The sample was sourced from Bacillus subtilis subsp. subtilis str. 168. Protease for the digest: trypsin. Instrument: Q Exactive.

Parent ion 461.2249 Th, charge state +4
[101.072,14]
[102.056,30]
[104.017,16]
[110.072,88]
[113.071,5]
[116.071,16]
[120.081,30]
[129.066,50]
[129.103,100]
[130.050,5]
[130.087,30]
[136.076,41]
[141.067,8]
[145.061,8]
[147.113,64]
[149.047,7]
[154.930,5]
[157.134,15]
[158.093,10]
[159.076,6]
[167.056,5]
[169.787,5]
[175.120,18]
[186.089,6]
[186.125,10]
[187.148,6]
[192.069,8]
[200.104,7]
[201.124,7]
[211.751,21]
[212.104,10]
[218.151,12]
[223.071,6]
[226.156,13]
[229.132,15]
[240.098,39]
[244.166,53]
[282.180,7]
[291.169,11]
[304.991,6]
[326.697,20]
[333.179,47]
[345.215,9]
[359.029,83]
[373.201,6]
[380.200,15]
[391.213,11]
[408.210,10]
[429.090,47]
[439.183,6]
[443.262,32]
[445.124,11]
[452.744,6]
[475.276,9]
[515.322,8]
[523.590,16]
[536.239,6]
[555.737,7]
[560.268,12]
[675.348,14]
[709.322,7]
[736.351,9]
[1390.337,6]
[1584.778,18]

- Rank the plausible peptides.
  EQQERFNEEHGITPK (99%)

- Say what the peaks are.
  y1-H2O+ (129.103) | H immonium (110.072) | y1+ (147.113) | y2+ (244.166) | b2-H2O+ (240.098) | a1+ (102.056) | y1-NH3+ (130.087) | F immonium (120.081) | y6++ (326.697) | y13+ (1584.778) | Q immonium (101.072) | y2-H2O+ (226.156) | y7++ (391.213) | y3+ (345.215) | y5+ (515.322)

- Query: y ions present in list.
  y1, y2, y3, y5, y6, y7 and y13.

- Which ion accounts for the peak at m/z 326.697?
  The peak at m/z 326.697 comes from y6++, that is, the last 6 residues (HGITPK), charge 2+.

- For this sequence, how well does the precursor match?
  Referenced to the computed m/z of 461.2249, the error is +0.1 ppm.

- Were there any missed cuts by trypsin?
  The number of missed sites is 1: after R5.